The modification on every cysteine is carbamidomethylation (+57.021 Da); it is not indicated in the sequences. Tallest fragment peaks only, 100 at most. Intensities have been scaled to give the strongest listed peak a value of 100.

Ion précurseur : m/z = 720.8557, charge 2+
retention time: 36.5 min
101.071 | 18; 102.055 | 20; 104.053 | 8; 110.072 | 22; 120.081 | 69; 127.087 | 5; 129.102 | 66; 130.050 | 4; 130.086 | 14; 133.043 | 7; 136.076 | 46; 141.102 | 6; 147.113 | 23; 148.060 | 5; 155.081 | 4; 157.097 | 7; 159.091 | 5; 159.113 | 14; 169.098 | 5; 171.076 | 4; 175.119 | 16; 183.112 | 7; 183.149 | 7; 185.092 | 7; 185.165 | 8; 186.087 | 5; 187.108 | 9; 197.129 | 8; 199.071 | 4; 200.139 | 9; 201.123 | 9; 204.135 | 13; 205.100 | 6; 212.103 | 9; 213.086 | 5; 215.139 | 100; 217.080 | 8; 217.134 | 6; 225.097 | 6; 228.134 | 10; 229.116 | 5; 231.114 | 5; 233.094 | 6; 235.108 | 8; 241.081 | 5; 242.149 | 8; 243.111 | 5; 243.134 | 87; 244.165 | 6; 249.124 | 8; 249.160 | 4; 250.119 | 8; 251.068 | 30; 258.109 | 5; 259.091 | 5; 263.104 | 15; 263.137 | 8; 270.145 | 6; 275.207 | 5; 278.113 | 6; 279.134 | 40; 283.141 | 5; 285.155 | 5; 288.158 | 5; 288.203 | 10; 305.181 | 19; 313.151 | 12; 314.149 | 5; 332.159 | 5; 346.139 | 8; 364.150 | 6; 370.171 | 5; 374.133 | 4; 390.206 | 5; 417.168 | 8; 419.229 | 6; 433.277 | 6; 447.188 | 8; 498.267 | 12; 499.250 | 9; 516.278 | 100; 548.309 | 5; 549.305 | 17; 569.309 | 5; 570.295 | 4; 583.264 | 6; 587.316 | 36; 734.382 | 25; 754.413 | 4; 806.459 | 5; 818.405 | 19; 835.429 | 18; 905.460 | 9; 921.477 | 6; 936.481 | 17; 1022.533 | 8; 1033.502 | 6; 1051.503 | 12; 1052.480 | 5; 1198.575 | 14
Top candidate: LEFDTTFAPNTGK, probability 99%
Monoisotopic mass: 1439.6933 Da | Neutral mass: 1439.697 Da | Stretches of unproven order: L1-E2
Assignments: E immonium (102.055), F immonium (120.081), y1-H2O (129.102), y1-NH3 (130.086), internal AP-CO (141.102), y1 (147.113), internal AP (169.098), y2-NH3 (187.108), internal DT-H2O (199.071), y2 (204.135), internal PN (212.103), a2 (215.139), internal DT (217.080), internal TF-H2O (231.114), internal FD-CO (235.108), b2 (243.134), internal TF (249.124), internal FD (263.104), internal APN (283.141), y6-H2O 2+ (285.155), y3-NH3 (288.158), y3 (305.181), internal PNT (313.151), internal FDT-H2O (346.139), internal FDT (364.150), internal PNTG (370.171), b3 (390.206), y4 (419.229), y5-H2O (498.267), y5-NH3 (499.250), y5 (516.278), y6-H2O (569.309), y6 (587.316), y7 (734.382), y8-NH3 (818.405), y8 (835.429), y9 (936.481), y10-H2O (1033.502), y10 (1051.503), y11 (1198.575)

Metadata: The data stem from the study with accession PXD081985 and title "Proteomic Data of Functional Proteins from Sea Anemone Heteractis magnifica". Sample conditions: organism: Heteractis magnifica; material: tentacle tissue. Proteolysis: trypsin. Instrument = Q Exactive; fragmentation = HCD.